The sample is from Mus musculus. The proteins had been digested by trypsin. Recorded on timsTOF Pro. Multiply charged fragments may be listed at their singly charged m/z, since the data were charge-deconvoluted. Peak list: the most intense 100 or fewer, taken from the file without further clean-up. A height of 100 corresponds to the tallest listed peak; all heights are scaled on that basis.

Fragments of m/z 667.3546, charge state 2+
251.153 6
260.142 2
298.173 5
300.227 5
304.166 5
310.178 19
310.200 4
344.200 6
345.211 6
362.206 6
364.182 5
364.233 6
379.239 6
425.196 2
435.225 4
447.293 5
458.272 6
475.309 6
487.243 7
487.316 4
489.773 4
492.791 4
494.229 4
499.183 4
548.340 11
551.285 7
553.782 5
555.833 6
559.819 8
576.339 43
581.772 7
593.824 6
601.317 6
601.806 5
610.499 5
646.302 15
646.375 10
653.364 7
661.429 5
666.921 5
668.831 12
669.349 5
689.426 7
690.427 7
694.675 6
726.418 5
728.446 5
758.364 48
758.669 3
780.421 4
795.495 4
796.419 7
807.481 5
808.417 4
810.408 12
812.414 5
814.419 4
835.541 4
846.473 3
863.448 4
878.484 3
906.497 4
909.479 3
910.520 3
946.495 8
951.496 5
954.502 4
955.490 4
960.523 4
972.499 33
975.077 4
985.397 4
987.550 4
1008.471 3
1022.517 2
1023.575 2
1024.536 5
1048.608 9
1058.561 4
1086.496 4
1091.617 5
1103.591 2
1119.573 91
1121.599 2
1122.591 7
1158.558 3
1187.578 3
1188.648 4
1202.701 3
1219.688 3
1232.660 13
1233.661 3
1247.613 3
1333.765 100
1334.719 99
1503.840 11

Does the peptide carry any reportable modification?
Yes. To be listed: hydroxyisobutyrylation on K4.

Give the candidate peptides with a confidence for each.
TLFK[hydroxyisobutyryl]IGYDYK - very likely, 90%

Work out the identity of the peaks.
y8 at 1119.573; y6 at 758.364; b4 at 576.339; y7 at 972.499; y2 at 310.178; y9 at 1232.660; a4 at 548.340; y8-18^2 at 551.285; b5 at 689.426; b3 at 362.206; b5^2 at 345.211; b3-18 at 344.200; b8 at 1024.536; a5 at 661.429; b6-18 at 728.446; int(GYDY) at 499.183; y7-17 at 955.490; y7-18 at 954.502; b9 at 1187.578; y9 13C at 1233.661; y3 at 425.196

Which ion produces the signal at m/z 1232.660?
m/z: 1232.660 | Ion: y9 | Description: the last 9 residues (LFKIGYDYK), charge 1+

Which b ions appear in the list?
b3, b4, b5, b8 and b9.

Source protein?
Long-chain-fatty-acid--CoA ligase 4 (Acsl4, Q9QUJ7), residues 398 to 407.